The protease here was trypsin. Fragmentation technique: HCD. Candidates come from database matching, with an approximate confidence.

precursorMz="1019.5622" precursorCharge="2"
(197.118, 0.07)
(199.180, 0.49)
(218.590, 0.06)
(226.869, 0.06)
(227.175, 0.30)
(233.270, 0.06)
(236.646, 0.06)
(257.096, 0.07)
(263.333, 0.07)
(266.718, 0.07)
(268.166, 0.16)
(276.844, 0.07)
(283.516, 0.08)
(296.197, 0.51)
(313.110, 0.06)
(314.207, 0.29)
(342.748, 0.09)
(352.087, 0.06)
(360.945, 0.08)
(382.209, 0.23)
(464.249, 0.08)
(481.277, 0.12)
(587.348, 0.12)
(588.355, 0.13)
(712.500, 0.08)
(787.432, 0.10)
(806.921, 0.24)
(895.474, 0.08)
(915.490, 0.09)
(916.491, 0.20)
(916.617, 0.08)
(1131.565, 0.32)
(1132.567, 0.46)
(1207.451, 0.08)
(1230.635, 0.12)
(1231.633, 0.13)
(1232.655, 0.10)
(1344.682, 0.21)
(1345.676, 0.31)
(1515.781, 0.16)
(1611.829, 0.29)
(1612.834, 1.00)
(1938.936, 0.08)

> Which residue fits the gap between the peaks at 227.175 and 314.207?
The match is serine (S): gap 87.032, residue mass 87.032.

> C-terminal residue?
Arginine, R.

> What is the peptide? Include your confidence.
#1 LISLPGLNVSEQAEGEIIR (0.99)

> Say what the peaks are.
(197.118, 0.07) [?]
(199.180, 0.49) [a2+]
(218.590, 0.06) [?]
(226.869, 0.06) [?]
(227.175, 0.30) [b2+]
(233.270, 0.06) [?]
(236.646, 0.06) [?]
(257.096, 0.07) [?]
(263.333, 0.07) [?]
(266.718, 0.07) [?]
(268.166, 0.16) [internal LPG]
(276.844, 0.07) [?]
(283.516, 0.08) [?]
(296.197, 0.51) [b3-H2O+]
(313.110, 0.06) [?]
(314.207, 0.29) [b3+]
(342.748, 0.09) [?]
(352.087, 0.06) [?]
(360.945, 0.08) [?]
(382.209, 0.23) [internal PGLN]
(464.249, 0.08) [?]
(481.277, 0.12) [internal PGLNV]
(587.348, 0.12) [y5+]
(588.355, 0.13) [?]
(712.500, 0.08) [?]
(787.432, 0.10) [y7+]
(806.921, 0.24) [?]
(895.474, 0.08) [?]
(915.490, 0.09) [y8+]
(916.491, 0.20) [?]
(916.617, 0.08) [?]
(1131.565, 0.32) [y10+]
(1132.567, 0.46) [?]
(1207.451, 0.08) [?]
(1230.635, 0.12) [y11+]
(1231.633, 0.13) [y11+ M+1]
(1232.655, 0.10) [?]
(1344.682, 0.21) [y12+]
(1345.676, 0.31) [y12+ M+1]
(1515.781, 0.16) [?]
(1611.829, 0.29) [y15+]
(1612.834, 1.00) [?]
(1938.936, 0.08) [?]

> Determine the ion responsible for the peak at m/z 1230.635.
At m/z 1230.635 the ion is y11+, which denotes the last 11 residues (VSEQAEGEIIR), charge 1+.

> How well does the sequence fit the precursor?
Error in ppm: -0.4 (calculated m/z 1019.5626).

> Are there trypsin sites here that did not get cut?
It has none.

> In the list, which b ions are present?
b2 and b3.